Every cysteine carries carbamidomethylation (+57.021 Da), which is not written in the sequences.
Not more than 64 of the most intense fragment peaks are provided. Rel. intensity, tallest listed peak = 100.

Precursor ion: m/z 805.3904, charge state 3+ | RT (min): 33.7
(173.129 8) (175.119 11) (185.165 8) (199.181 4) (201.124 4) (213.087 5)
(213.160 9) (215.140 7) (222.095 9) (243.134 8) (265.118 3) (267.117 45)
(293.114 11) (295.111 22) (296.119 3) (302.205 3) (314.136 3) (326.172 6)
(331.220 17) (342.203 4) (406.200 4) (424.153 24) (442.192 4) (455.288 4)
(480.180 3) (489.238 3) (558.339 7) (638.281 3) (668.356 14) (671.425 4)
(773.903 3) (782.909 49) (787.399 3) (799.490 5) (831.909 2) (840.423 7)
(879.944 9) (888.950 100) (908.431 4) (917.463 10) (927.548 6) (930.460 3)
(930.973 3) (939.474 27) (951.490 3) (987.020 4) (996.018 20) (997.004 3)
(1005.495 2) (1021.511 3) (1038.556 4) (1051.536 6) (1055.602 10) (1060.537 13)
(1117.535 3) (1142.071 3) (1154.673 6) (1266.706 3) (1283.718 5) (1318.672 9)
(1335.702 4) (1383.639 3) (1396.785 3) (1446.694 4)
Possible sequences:
* MYELTPDTQPSLLSTFSGDRR - 0.90
Mods: none
Molecular formula: C104H164N28O36S
Share of listed intensity explained: 76%
Bonds covered: 10 of 20
Order taken from the database: T8-Q9, P10-D19
Annotation:
- internal-SL-CO, 173.129
- y1+, 175.119
- internal-SL, 201.124
- internal-PD, 213.087
- internal-LT, 215.140
- y4-H2O++, 243.134
- internal-YE-CO, 265.118
- a2+, 267.117
- internal-YE, 293.114
- b2+, 295.111
- internal-TPD, 314.136
- y2+, 331.220
- internal-YEL, 406.200
- b3+, 424.153
- internal-PDTQ, 442.192
- b5+, 638.281
- y12++, 668.356
- y14-H2O++, 773.903
- y14++, 782.909
- y15-NH3++, 831.909
- y15++, 840.423
- y16-H2O++, 879.944
- y16++, 888.950
- y8-NH3+, 908.431
- y17-H2O++, 930.460
- y17++, 939.474
- y18++, 996.018
- y9-NH3+, 1021.511
- y19-H2O++, 1051.536
- y19++, 1060.537
- y20++, 1142.071
- y12-NH3+, 1318.672
- y12+, 1335.702

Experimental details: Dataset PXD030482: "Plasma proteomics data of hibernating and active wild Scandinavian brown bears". The sample material stems from Ursus arctos arctos. Plasma proteomics of wild subadult Scandinavian brown bears sampled during hibernation (winter) and in the active state (summer). Paired winter and summer samples from the same bears allow identification of proteins linked to hibernation physiology. The sample: material: blood plasma (EDTA); extract: 50K MWCO filter permeate. The proteins underwent trypsin digestion. The peptide ions were fragmented by HCD; the mass spectrometer was Q Exactive HF.